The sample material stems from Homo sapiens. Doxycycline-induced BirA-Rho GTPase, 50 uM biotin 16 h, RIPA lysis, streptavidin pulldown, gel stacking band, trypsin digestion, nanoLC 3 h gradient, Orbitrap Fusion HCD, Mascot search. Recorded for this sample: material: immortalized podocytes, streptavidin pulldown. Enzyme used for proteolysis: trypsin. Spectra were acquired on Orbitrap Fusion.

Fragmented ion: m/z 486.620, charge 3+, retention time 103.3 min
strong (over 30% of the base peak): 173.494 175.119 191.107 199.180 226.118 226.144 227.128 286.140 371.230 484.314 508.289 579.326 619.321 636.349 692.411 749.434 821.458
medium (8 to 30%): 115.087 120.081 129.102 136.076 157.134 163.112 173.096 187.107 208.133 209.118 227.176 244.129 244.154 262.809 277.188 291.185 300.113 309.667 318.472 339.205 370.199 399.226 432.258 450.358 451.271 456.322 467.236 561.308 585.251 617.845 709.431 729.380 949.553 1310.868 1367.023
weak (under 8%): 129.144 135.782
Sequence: IK[Carboxymethyl]AIPQLQGYLR, 0.70
Measured neutral mass: 1456.838 Da
Ion assignments:
m/z 175.12: y1
m/z 451.27: y3
m/z 508.29: y4
m/z 636.35: y5
m/z 749.43: y6
m/z 371.23: b3
m/z 484.31: b4
m/z 291.19: b5++
m/z 709.43: b6
m/z 619.32: y5-NH3
m/z 692.41: b6-NH3
m/z 456.32: a4
m/z 339.21: int(IPQ)
m/z 136.08: imm Y